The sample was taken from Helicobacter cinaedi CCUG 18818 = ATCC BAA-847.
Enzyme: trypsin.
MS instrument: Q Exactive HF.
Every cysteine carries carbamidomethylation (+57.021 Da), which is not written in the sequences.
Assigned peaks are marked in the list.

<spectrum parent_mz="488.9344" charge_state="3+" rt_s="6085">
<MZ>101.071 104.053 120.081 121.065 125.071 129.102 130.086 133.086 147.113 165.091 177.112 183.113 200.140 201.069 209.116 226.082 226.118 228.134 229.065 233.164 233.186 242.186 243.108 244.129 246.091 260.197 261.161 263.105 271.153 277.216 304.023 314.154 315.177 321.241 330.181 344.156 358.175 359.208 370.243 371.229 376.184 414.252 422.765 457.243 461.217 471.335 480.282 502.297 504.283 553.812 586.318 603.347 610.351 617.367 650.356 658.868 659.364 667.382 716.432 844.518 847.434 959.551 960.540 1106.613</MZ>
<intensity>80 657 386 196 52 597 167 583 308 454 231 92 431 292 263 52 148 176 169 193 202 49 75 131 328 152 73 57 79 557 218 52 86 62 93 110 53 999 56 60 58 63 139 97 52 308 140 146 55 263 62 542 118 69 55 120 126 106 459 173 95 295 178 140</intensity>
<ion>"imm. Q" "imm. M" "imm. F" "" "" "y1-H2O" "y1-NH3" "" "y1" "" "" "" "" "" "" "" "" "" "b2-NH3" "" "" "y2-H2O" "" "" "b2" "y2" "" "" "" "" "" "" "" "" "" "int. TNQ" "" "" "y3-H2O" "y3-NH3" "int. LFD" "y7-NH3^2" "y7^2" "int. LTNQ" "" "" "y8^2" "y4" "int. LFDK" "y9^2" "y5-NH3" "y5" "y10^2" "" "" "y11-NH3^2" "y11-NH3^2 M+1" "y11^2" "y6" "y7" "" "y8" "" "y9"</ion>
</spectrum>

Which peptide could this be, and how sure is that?
MNLFDKLTNQLK (firm)

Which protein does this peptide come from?
Chaperone protein ClpB (clpA, A0AAI8MLV8), residues 1 to 12.